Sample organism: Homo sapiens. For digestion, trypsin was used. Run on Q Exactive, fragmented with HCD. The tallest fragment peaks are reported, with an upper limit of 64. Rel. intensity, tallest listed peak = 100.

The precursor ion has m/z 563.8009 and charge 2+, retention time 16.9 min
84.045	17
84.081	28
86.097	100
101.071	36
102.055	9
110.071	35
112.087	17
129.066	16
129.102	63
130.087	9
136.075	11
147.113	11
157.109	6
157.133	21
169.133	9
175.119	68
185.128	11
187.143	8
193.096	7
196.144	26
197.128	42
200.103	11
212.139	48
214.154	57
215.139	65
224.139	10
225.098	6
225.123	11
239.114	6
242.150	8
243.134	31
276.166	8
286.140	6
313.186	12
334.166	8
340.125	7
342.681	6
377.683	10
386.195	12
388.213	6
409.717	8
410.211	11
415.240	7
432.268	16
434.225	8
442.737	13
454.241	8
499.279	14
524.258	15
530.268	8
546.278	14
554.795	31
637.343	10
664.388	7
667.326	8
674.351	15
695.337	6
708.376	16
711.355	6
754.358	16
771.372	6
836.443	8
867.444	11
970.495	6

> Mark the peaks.
y1 175.119 | y3 432.268 | y5++ 342.681 | y6++ 386.195 | y7++ 442.737 | y8++ 499.279 | b2 243.134 | b6 695.337 | y1-H2O 157.109 | y3-NH3 415.240 | y4-NH3 530.268 | y5-NH3 667.326 | y5-NH3++ 334.166 | y6-NH3 754.358 | y6-NH3++ 377.683 | y7-NH3 867.444 | y7-NH3++ 434.225 | b2-H2O 225.123 | a1 102.055 | a2 215.139 | precursor-H2O++ 554.795 | internal SH 225.098 | internal SHD 340.125 | Imm-E-H2O 84.045 | Imm-L/I 86.097 | Imm-H 110.071 | Imm-R-NH3 112.087

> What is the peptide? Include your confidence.
EIISHDTRR
Confidence in the match: firm, 98%

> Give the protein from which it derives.
NADH-cytochrome b5 reductase 3 (CYB5R3, P00387), residues 51 to 59.

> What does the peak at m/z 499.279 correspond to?
You are looking at y8++ at m/z 499.279, which corresponds to the last 8 residues (IISHDTRR), charge 2+.

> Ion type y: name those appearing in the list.
y1, y3, y5, y6, y7 and y8.

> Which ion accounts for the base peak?
The signal at m/z 86.097 corresponds to Imm-L/I, namely the immonium ion of leucine or isoleucine.